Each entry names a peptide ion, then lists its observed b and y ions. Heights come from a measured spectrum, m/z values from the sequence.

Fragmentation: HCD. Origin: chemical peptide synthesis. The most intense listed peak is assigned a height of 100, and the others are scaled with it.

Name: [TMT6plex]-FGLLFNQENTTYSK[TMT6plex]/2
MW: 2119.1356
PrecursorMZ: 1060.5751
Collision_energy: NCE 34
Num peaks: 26
376.276 53 y1
377.239 44 b1
434.260 49 b2
463.308 66 y2
547.344 100 b3
626.371 41 y3
660.428 89 b4
727.419 29 y4
807.497 42 b5
828.466 23 y5
872.459 2 y13++
921.540 25 b6
942.509 29 y6
1049.598 16 b7
1071.552 21 y7
1178.641 17 b8
1199.611 14 y8
1292.684 7 b9
1313.653 22 y9
1393.731 4 b10
1460.722 19 y10
1494.779 5 b11
1573.806 9 y11
1657.842 3 b12
1743.911 4 y13
1744.874 4 b13

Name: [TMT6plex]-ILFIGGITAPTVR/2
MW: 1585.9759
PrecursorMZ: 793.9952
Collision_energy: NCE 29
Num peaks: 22
175.119 31 y1
274.187 4 y2
343.254 100 b1
456.338 73 b2
472.288 19 y4
543.325 9 y5
603.407 67 b3
644.373 15 y6
716.491 56 b4
757.457 5 y7
773.512 20 b5
814.478 21 y8
830.534 11 b6
871.500 89 y9
943.618 17 b7
984.584 50 y10
1044.666 18 b8
1115.703 24 b9
1131.652 59 y11
1244.736 78 y12
1313.803 5 b11
1412.871 6 b12

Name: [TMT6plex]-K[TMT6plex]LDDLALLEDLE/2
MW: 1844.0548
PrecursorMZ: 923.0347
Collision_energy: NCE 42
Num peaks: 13
148.060 4 y1
261.145 4 y2
557.847 100 b6++
587.428 9 b1
614.389 27 b7++
670.931 3 b8++
700.512 1 b2
792.966 3 b10++
815.539 7 b3
930.566 24 b4
1043.650 10 b5
1114.687 13 b6
1227.771 4 b7